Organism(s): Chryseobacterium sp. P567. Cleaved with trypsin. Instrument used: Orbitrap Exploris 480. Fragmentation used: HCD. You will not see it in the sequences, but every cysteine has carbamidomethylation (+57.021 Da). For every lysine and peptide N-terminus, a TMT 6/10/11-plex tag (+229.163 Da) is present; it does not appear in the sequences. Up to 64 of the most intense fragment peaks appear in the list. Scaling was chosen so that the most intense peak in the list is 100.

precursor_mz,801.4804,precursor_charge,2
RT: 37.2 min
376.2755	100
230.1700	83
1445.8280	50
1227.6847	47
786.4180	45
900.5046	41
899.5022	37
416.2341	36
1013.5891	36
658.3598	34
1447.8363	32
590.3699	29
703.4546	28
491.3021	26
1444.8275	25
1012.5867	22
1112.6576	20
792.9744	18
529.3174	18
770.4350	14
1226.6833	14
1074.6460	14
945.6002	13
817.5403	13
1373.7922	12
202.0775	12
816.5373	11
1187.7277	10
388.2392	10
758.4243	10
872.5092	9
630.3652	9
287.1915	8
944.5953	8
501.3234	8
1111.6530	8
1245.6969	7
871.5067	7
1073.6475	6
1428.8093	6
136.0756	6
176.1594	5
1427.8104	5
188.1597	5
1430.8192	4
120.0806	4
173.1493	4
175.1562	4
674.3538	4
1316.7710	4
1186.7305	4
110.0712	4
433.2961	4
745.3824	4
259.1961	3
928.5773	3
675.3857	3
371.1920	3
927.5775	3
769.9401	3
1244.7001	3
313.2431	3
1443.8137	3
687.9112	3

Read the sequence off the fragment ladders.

At charge 2+, a precursor m/z of 801.4804 gives a neutral mass of 1600.946 Da.

The y series is read from the C-terminus and starts from water plus a proton (19.018):
y1 376.2755: +357.2577 = K(+229.16)
y2 491.3021: +115.0266 = D
y3 590.3699: +99.0678 = V
y4 703.4546: +113.0847 = L/I
y5 816.5373: +113.0827 = L/I
y6 944.5953: +128.0580 = Q
y7 1073.6475: +129.0522 = E
y8 1186.7305: +113.0830 = L/I
Step from the final y ion to the whole peptide (MH+): 415.22 = perhaps W, or A + D, or E + G, after taking off the terminal +229.16 (order unknown)

In the b series, reading runs from the N-terminus and begins at a proton (1.007):
b1 287.1915: +286.1842 = G with the terminal +229.16
b2 416.2341: +129.0426 = E
b3 529.3174: +113.0833 = L/I
b4 658.3598: +129.0424 = E
b5 786.4180: +128.0582 = Q
b6 899.5022: +113.0842 = L/I
b7 1012.5867: +113.0845 = L/I
b8 1111.6530: +99.0663 = V
b9 1226.6833: +115.0303 = D
From: last b ion; to: whole peptide (MH+ - H2O); difference: 357.26 = K(+229.16)

Match = GELEQIIVDK, mass (calc.) = 1600.944 Da. The mass differences alone cannot distinguish L from I.

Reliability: confident
Fragment assignments: 376.2755 -> y1; 491.3021 -> y2; 590.3699 -> y3; 703.4546 -> y4; 816.5373 -> y5; 944.5953 -> y6; 1073.6475 -> y7; 1186.7305 -> y8; 287.1915 -> b1; 416.2341 -> b2; 529.3174 -> b3; 658.3598 -> b4; 786.4180 -> b5; 899.5022 -> b6; 1012.5867 -> b7; 1111.6530 -> b8; 1226.6833 -> b9; 927.5775 -> y6-NH3; 259.1961 -> a1; 388.2392 -> a2; 501.3234 -> a3; 630.3652 -> a4; 758.4243 -> a5; 871.5067 -> a6; 371.1920 -> internal-LEQ; 230.1700 -> tag ion; 900.5046 -> b6 isotope; 928.5773 -> y6-NH3 isotope